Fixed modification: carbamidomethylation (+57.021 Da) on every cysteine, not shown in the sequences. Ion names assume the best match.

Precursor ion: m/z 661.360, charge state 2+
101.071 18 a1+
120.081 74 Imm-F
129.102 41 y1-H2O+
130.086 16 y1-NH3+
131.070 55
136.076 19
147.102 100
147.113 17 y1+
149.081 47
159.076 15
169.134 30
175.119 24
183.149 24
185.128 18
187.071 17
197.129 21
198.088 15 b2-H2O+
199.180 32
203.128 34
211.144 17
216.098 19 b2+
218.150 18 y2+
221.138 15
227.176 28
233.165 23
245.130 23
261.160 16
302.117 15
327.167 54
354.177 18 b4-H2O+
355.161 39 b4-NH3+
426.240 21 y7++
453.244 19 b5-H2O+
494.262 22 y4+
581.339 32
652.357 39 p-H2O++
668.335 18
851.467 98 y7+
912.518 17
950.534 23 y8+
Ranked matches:
#1 QSGVVPFIFQ[Deamidated]AK (99%)
Monoisotopic mass: 1320.7078 Da; Explained intensity: 42%; Protein: Collagen alpha-3(VI) chain (COL6A3, P12111); Organism: Homo sapiens; Order not shown by the fragments: Q1-S2, G3-V4, P6-I8, F9-Q10

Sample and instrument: Taxon: Homo sapiens. Sample details: material: prostate tissue, formalin-fixed paraffin-embedded; method: Super-SILAC spike-in standard, SAX fractionation, Q Exactive; extract: whole cell protein extract, FASP digest. Protein cleavage by trypsin. MS/MS fragmentation: HCD.